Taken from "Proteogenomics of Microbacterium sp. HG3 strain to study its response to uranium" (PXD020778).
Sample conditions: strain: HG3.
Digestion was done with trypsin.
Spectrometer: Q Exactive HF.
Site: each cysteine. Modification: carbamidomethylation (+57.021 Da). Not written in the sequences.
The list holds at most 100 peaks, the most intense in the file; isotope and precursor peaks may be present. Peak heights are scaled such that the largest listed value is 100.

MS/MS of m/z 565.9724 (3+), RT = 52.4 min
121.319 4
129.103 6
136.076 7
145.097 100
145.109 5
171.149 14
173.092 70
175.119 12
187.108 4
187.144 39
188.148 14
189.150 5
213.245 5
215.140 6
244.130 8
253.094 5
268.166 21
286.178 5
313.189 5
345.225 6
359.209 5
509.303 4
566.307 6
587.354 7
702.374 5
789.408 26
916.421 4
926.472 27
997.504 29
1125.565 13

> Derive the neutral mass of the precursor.
Neutral mass: 1694.895 Da; formula: (m/z − 1.00728) × 3.

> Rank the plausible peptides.
TAATLLQAHSDLEGIR
Posterior probability: 99%
Other candidates: none

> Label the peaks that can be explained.
| m/z | ion |
|---|---|
| 145.097 | a2 |
| 173.092 | b2 |
| 175.119 | y1 |
| 187.144 | internal-TL-CO |
| 215.140 | internal-TL |
| 244.130 | b3 |
| 268.166 | internal-ATL-H2O |
| 286.178 | internal-ATL |
| 313.189 | internal-LQA |
| 345.225 | y3 |
| 587.354 | y5 |
| 702.374 | y6 |
| 789.408 | y7 |
| 926.472 | y8 |
| 997.504 | y9 |
| 1125.565 | y10 |

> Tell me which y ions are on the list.
y1, y3, y5, y6, y7, y8, y9 and y10.